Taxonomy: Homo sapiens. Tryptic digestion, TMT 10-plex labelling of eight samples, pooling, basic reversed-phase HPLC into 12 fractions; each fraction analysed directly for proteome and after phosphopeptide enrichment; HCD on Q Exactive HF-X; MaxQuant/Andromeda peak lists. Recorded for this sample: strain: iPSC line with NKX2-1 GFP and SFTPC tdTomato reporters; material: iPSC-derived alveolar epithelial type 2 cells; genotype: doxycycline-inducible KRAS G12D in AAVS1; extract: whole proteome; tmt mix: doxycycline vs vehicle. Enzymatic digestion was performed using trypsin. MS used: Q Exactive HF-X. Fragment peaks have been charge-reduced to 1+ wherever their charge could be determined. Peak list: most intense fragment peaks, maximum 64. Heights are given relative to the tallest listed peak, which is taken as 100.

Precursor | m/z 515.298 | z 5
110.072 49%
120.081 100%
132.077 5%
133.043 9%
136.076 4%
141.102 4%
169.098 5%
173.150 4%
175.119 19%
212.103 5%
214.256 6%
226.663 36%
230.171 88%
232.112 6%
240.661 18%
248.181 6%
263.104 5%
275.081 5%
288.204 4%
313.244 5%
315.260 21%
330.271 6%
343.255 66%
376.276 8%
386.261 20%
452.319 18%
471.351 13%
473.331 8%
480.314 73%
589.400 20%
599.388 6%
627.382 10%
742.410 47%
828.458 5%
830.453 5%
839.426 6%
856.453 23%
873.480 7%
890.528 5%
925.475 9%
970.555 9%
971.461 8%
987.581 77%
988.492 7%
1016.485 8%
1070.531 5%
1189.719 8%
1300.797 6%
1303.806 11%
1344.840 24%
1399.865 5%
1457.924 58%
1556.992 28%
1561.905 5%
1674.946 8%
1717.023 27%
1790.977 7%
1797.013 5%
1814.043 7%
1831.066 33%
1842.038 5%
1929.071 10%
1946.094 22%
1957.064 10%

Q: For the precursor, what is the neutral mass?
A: 2571.454 Da; that is (m/z − 1.00728) times 5.

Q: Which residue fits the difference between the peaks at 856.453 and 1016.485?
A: That is a gap of 160.032, so it matches cysteine (C) with carbamidomethylation (residue mass 160.031).

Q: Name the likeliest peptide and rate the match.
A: (+229.16)-LHFDNC(+57.02)VLK(+229.16)PATEGK(+229.16)R
Confidence in the match: secure
Alternative assignments: none

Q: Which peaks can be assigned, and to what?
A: 120.081 (immonium F), 230.171 (tag ion), 987.581 (y7+), 480.314 (b2+), 343.255 (b1+), 1457.924 (y9+), 110.072 (immonium H), 742.410 (b4+), 1831.066 (y12+), 1556.992 (y10+), 1717.023 (y11+), 1344.840 (y8+), 856.453 (b5+), 1946.094 (y13+), 315.260 (a1+), 589.400 (y3+), 175.119 (y1+), 452.319 (a2+), 240.661 (b2++), 471.351 (internal LK(+229.16)), 627.382 (b3+), 1929.071 (y13-NH3+), 970.555 (y7-NH3+), 133.043 (immonium C(cam)), 1016.485 (b6+), 988.492 (a6+), 1814.043 (y12-NH3+), 599.388 (a3+), 839.426 (b5-NH3+), 275.081 (internal NC(+57.02)), 263.104 (internal FD), 169.098 (internal PA), 828.458 (a5+), 890.528 (y6+), 141.102 (internal PA-CO)

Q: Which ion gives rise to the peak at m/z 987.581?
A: What appears at m/z 987.581 is y7+, namely the last 7 residues (PATEGKR), charge 1+.

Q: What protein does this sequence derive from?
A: ATPase family AAA domain-containing protein 3B (ATAD3B, Q5T9A4), residues 487 to 502.

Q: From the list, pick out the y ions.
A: y1, y3, y6, y7, y8, y9, y10, y11, y12 and y13.